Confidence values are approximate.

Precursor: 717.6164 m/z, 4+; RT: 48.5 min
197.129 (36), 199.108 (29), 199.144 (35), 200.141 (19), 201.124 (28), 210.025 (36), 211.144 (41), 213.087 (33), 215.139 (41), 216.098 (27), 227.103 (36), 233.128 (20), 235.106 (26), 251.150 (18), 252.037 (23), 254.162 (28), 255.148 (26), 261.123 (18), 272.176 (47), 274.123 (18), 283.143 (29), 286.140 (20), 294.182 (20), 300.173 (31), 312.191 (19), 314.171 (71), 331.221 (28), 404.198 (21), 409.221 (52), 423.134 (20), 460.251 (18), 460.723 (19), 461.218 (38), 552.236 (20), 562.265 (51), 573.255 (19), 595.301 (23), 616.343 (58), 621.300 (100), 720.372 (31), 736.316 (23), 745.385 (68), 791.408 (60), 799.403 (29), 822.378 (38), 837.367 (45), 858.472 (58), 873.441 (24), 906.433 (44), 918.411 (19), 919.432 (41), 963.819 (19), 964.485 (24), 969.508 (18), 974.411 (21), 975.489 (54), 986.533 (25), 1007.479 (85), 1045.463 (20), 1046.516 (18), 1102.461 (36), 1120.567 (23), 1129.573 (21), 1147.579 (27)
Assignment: VFRNETLDATHLAEFHQIEGVVADR
Assignment confidence: 0.90
PTMs: none | Intensity explained: 19% | Observed mass: 2866.436 Da | Stretches of unproven order: V1-D8, H11-E14, F15-H16, G20-V21, V22-R25
Labelled peaks:
197.129 36 ?
199.108 29 ?
199.144 35 ?
200.141 19 ?
201.124 28 ?
210.025 36 ?
211.144 41 ?
213.087 33 ?
215.139 41 ?
216.098 27 ?
227.103 36 ?
233.128 20 ?
235.106 26 ?
251.150 18 ?
252.037 23 ?
254.162 28 ?
255.148 26 ?
261.123 18 ?
272.176 47 ?
274.123 18 ?
283.143 29 ?
286.140 20 ?
294.182 20 ?
300.173 31 ?
312.191 19 ?
314.171 71 ?
331.221 28 ?
404.198 21 ?
409.221 52 ?
423.134 20 ?
460.251 18 y4
460.723 19 ?
461.218 38 ?
552.236 20 ?
562.265 51 ?
573.255 19 ?
595.301 23 ?
616.343 58 y6
621.300 100 ?
720.372 31 ?
736.316 23 ?
745.385 68 y7
791.408 60 ?
799.403 29 b14²⁺
822.378 38 ?
837.367 45 ?
858.472 58 y8
873.441 24 ?
906.433 44 ?
918.411 19 ?
919.432 41 ?
963.819 19 ?
964.485 24 ?
969.508 18 y9-NH3
974.411 21 ?
975.489 54 b8
986.533 25 y9
1007.479 85 ?
1045.463 20 ?
1046.516 18 b9
1102.461 36 ?
1120.567 23 ?
1129.573 21 b10-H2O
1147.579 27 b10

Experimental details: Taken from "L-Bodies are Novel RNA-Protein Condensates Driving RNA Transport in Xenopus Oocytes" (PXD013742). Organism(s): Xenopus laevis. Sample conditions: material: oocyte lysate, cross-linked, size-exclusion void-volume fractions; time: stage II oocyte. The proteins underwent trypsin digestion. The instrument used was Q Exactive.